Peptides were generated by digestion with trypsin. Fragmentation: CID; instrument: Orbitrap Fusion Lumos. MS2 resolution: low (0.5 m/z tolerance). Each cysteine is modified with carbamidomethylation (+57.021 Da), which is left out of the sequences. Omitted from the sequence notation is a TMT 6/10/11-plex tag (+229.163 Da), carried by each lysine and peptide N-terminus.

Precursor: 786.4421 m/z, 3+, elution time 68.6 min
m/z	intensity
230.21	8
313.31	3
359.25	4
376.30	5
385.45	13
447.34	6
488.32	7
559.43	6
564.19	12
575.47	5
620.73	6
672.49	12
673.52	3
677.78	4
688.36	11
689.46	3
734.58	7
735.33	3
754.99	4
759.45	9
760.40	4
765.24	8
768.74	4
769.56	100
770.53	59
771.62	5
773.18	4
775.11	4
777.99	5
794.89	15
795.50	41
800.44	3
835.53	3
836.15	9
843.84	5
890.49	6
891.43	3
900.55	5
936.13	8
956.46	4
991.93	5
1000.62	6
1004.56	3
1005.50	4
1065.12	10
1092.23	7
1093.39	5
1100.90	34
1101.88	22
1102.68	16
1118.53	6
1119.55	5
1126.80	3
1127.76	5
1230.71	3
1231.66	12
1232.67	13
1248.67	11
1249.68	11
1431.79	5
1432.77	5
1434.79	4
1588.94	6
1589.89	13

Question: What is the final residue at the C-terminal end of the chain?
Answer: Lysine (K).

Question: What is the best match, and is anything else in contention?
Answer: {"EEAEAMNNLKPPQAK": 0.99}

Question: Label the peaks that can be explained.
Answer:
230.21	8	unknown
313.31	3	unknown
359.25	4	b1+
376.30	5	y1+
385.45	13	y5++
447.34	6	y2+
488.32	7	b2+
559.43	6	b3+
564.19	12	y6++
575.47	5	y3+
620.73	6	y7++
672.49	12	y4+
673.52	3	y4+ isotope
677.78	4	y8++
688.36	11	b4+
689.46	3	b4+ isotope
734.58	7	y9++
735.33	3	unknown
754.99	4	unknown
759.45	9	b5+
760.40	4	b5+ isotope
765.24	8	unknown
768.74	4	unknown
769.56	100	y5+
770.53	59	y5+ isotope
771.62	5	unknown
773.18	4	unknown
775.11	4	unknown
777.99	5	unknown
794.89	15	b10++
795.50	41	unknown
800.44	3	unknown
835.53	3	y11++
836.15	9	unknown
843.84	5	unknown
890.49	6	b6+
891.43	3	b6+ isotope
900.55	5	unknown
936.13	8	unknown
956.46	4	unknown
991.93	5	unknown
1000.62	6	unknown
1004.56	3	b7+
1005.50	4	unknown
1065.12	10	unknown
1092.23	7	unknown
1093.39	5	unknown
1100.90	34	unknown
1101.88	22	unknown
1102.68	16	unknown
1118.53	6	b8+
1119.55	5	unknown
1126.80	3	y6+
1127.76	5	unknown
1230.71	3	unknown
1231.66	12	b9+
1232.67	13	unknown
1248.67	11	unknown
1249.68	11	unknown
1431.79	5	unknown
1432.77	5	unknown
1434.79	4	unknown
1588.94	6	b10+
1589.89	13	unknown